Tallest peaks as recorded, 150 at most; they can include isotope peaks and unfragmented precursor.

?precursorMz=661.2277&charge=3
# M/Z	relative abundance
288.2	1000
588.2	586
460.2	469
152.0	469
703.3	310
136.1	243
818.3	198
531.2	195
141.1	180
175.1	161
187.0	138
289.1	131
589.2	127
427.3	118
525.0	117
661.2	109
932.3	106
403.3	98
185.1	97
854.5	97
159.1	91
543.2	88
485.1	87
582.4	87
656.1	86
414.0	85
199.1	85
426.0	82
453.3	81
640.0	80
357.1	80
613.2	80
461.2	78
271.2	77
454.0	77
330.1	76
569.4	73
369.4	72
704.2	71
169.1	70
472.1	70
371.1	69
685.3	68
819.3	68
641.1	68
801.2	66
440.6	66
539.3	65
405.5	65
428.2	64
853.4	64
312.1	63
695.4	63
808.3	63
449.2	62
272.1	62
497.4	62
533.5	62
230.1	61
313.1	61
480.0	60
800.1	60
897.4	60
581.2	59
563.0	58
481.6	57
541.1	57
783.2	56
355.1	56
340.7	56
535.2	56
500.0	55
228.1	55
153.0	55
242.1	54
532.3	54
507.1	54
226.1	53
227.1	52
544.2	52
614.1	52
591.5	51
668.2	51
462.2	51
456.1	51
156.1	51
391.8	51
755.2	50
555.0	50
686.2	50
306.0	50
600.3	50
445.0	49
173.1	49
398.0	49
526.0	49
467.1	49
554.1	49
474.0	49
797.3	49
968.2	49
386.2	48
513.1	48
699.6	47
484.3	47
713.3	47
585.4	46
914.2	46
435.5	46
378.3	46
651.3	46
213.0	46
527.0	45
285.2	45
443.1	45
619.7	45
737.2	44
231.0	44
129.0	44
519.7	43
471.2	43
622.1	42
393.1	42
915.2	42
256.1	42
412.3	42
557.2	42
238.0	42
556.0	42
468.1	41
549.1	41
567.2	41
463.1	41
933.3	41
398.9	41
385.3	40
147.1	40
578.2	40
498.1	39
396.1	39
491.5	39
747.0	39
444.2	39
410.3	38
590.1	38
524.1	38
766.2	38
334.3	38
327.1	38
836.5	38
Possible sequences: {"ADS[Phospho]DGDLS[Phospho]ENDDGAGDLR": "firm, 99%"}
Mods: phosphorylation on S3 and phosphorylation on S8; Elemental formula: C69H110N22O42P2; Observed mass: 1980.661 Da; Order not shown by the fragments: A1-D2, S3-E9
Peak assignments: 159.1 is a2, 175.1 is y1, 187.0 is b2, 288.2 is y2, 371.1 is b4-H3PO4, 403.3 is y3, 460.2 is y4, 461.2 is y4 isotope, 531.2 is y5, 532.3 is y5 isotope, 543.2 is b6-H3PO4, 582.4 is b10++, 588.2 is y6, 589.2 is y6 isotope, 640.0 is b11++, 656.1 is b7-H3PO4, 703.3 is y7, 704.2 is y7 isotope, 818.3 is y8, 819.3 is y8 isotope, 932.3 is y9, 933.3 is y9 isotope

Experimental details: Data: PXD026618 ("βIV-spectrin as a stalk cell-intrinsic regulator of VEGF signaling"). Sample from Mus musculus. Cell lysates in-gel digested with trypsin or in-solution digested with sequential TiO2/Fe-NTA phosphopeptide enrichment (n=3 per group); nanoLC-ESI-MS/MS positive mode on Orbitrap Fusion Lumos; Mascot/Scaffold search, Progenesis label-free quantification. Recorded for this sample: material: endothelial cells; extract: phosphopeptide enrichment, TiO2. Tandem mass spectra were obtained on Orbitrap Fusion Lumos. Fragment masses are of low resolution, good to about 0.5 m/z.